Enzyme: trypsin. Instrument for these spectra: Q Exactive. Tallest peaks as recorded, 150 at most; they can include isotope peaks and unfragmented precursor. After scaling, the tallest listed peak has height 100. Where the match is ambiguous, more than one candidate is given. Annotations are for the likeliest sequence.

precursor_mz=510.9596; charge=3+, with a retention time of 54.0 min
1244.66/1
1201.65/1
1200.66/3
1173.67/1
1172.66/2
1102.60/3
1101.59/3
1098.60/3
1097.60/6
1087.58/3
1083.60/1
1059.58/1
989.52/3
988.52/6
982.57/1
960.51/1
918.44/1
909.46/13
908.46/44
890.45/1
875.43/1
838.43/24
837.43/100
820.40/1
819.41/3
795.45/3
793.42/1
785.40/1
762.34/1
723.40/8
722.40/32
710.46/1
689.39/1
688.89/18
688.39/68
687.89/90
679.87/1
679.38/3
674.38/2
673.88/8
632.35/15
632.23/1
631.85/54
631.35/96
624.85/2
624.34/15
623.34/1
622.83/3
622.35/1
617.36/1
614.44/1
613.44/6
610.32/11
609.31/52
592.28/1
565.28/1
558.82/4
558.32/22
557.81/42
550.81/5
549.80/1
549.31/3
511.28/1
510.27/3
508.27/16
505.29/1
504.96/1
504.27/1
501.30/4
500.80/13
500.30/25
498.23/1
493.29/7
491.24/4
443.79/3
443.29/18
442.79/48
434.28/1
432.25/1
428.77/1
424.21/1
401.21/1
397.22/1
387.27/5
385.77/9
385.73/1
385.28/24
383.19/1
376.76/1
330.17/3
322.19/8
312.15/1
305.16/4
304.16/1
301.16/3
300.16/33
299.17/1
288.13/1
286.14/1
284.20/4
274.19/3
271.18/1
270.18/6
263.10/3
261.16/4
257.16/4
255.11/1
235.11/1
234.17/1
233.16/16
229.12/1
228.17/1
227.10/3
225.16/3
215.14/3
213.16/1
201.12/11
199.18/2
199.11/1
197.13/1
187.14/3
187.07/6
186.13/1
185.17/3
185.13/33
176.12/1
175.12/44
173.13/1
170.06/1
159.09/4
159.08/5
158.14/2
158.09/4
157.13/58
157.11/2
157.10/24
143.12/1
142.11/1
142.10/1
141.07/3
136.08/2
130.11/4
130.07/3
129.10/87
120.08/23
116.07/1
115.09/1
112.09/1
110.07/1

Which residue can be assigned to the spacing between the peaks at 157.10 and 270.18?
A residue mass of 113.08, that of leucine or isoleucine (L/I), matches the observed gap of 113.08.

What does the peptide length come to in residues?
13 residues long.

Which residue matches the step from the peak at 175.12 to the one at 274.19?
Delta = 99.07; match: valine (V) (residue mass 99.07).

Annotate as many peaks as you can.
  175.12 y1
  274.19 y2
  387.27 y3
  613.44 y5
  385.28 y6 2+
  442.79 y7 2+
  500.30 y8 2+
  557.81 y9 2+
  631.35 y10 2+
  687.89 y11 2+
  157.10 b2
  270.18 b3
  762.34 b7
  918.44 b8
  157.11 y1-H2O
  158.09 y1-NH3
  257.16 y2-NH3
  376.76 y6-NH3 2+
  434.28 y7-NH3 2+
  982.57 y8-NH3
  1097.60 y9-NH3
  1244.66 y10-NH3
  622.83 y10-NH3 2+
  679.38 y11-NH3 2+
  129.10 a2
  504.96 precursor-H2O 3+
  185.17 internal-VL-CO
  213.16 internal-VL
  233.16 internal-LF-CO
  235.11 internal-FD-CO
  261.16 internal-LF
  263.10 internal-FD
  112.09 imm. R-NH3
  120.08 imm. F
  130.11 a2 isotope
  176.12 y1 isotope
  234.17 internal-LF-CO isotope
  443.29 y7 2+ isotope
  443.79 y7 2+ 2nd isotope
  500.80 y8 2+ isotope
  501.30 y8 2+ 2nd isotope
  505.29 precursor-H2O 3+ isotope
  558.32 y9 2+ isotope
  558.82 y9 2+ 2nd isotope
  623.34 y10-NH3 2+ isotope
  631.85 y10 2+ isotope
  632.35 y10 2+ 2nd isotope
  688.39 y11 2+ isotope
  688.89 y11 2+ 2nd isotope
  1098.60 y9-NH3 isotope

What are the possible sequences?
  GVLFDDDRILLVR (prob. 99%)

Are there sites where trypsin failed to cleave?
Yes: after R8 (1 in all).

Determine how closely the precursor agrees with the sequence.
Calculated m/z: 510.9595; error: +0.3 ppm.